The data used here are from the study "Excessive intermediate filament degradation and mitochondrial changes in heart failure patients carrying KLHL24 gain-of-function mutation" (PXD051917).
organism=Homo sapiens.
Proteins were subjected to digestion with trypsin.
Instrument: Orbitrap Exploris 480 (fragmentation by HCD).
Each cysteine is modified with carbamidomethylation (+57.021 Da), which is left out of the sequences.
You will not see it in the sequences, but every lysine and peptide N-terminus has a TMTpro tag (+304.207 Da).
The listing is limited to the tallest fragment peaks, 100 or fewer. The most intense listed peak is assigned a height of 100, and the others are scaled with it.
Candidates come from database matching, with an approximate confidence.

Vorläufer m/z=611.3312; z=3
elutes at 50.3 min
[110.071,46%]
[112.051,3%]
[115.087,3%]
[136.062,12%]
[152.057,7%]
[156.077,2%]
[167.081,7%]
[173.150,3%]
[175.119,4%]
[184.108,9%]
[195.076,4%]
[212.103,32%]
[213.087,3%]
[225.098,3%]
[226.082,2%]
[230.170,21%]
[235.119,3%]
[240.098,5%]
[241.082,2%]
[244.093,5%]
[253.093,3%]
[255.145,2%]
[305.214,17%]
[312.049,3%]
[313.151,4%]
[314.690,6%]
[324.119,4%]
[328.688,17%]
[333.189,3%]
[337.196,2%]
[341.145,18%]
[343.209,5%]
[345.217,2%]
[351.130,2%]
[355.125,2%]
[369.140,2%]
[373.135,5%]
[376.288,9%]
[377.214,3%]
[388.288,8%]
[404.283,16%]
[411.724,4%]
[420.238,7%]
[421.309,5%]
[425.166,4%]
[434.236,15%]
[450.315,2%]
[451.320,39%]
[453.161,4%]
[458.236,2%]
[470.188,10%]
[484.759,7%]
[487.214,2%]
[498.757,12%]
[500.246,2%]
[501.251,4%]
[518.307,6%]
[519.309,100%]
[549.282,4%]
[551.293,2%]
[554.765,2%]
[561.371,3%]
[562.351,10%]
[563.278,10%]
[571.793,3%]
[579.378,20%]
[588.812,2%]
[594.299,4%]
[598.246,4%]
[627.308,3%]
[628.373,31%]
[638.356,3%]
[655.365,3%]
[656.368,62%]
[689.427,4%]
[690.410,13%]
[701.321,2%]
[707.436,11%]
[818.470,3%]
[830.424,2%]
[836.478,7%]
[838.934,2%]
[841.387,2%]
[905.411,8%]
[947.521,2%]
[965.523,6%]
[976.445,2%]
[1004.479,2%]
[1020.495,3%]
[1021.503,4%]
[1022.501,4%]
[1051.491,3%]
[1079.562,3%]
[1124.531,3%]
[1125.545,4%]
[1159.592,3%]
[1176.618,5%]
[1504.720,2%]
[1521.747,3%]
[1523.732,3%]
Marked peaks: imm(H) at 110.071 | PN-CO internal at 184.108 | PN internal at 212.103 | DH-CO internal at 225.098 | NE-H2O internal at 226.082 | HP internal at 235.119 | NE internal at 244.093 | DH internal at 253.093 | whole tag at 305.214 | b3++ at 328.688 | PNE internal at 341.145 | NEE-H2O internal at 355.125 | NEE internal at 373.135 | a1+ at 376.288 | b4++ at 377.214 | b1+ at 404.283 | b5++ at 434.236 | y1+ at 451.320 | PNEE internal at 470.188 | b6++ at 498.757 | b2+ at 519.309 | b7-NH3++ at 554.765 | y2-H2O+ at 561.371 | y2-NH3+ at 562.351 | b7++ at 563.278 | y2+ at 579.378 | y7++ at 588.812 | PNEEQ internal at 598.246 | b8++ at 627.308 | a3+ at 628.373 | b3-H2O+ at 638.356 | b3+ at 656.368 | y3-H2O+ at 689.427 | y3-NH3+ at 690.410 | y3+ at 707.436 | y4-H2O+ at 818.470 | y4+ at 836.478 | y5+ at 965.523 | y6+ at 1079.562 | b7+ at 1125.545 | y7-NH3+ at 1159.592 | y7+ at 1176.618
Rank 1: VDHPNEEQQK
How sure: 99%
Mods: only the fixed ones
Precursor mass error: -0.2 ppm
Explained intensity: 71%
Bond coverage: 9 of 9
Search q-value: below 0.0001
Neutral mass: 1830.972 Da
Stretches of unproven order: none